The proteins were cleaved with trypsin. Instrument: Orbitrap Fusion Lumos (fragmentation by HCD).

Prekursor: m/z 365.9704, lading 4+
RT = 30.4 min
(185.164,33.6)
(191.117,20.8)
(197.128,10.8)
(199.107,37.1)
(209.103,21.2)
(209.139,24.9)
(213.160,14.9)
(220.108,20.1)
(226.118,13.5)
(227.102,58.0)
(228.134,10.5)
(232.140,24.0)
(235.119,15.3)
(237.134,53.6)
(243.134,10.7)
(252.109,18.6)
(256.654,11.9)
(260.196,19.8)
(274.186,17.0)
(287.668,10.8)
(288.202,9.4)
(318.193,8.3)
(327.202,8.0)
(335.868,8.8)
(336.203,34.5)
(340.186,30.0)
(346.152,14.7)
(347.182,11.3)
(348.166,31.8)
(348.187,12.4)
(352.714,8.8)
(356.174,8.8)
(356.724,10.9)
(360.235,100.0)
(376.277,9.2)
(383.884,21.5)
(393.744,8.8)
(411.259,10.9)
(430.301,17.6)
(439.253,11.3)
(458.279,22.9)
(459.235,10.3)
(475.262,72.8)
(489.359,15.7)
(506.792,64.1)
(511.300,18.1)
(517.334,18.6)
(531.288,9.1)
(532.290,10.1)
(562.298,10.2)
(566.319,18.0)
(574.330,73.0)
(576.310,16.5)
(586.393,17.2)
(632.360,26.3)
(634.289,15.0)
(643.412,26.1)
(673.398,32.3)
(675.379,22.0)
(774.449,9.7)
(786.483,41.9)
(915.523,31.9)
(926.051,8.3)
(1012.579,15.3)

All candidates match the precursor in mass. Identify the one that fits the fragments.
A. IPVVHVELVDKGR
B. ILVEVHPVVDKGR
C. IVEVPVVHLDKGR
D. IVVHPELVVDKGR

D, i.e. IVVHPELVVDKGR. Matching the b and y ions to the spectrum gives 7 for A, 7 for B, 4 for C and 14 for D.

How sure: 0.99
Assignments:
  185.164 a2
  199.107 int(PE-CO)
  209.139 int(VH-CO)
  213.160 b2
  227.102 int(PE)
  232.140 y2
  235.119 int(HP)
  237.134 int(VH)
  243.134 int(EL)
  287.668 y5^2+
  336.203 int(VVH)
  340.186 int(PEL)
  360.235 y3
  383.884 y10^3+
  393.744 y7^2+
  439.253 int(PELV)
  475.262 y4
  506.792 y9^2+
  566.319 y10-H2O^2+
  574.330 y5
  673.398 y6
  675.379 b6
  786.483 y7
  915.523 y8
  1012.579 y9